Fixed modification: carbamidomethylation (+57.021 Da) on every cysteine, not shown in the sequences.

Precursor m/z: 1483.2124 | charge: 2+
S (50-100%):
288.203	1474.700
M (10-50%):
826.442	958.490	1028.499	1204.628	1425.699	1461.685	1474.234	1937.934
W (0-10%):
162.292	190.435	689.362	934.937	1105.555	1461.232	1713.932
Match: DLLNRVDSDTLCTEEVFPTAGAGTDLR - high, 90%
Modifications: only the fixed ones
Elemental formula: C124H201N35O47S
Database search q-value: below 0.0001
From protein: NADH-ubiquinone oxidoreductase 75 kDa subunit, mitochondrial (NDUFS1, P28331)
Location: 356-382
Taxon: Homo sapiens
Observed mass: 2964.410 Da
Peak annotations: 288.20 (y2), 1474.70 (p-17^2+), 826.44 (b7), 1028.50 (b9), 1425.70 (y26^2+), 1937.93 (y18), 958.49 (y10), 1204.63 (y12), 689.36 (y7), 1105.56 (y11)

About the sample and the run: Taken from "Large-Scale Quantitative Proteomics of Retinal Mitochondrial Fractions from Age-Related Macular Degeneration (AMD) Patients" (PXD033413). Sample species: Homo sapiens. Conditions of this sample: material: retinal pigment epithelium, organelle-enriched fraction; clinical group: early AMD (Minnesota Grading System stage 2). The proteins were cleaved with trypsin. The instrument used was Orbitrap Fusion Lumos.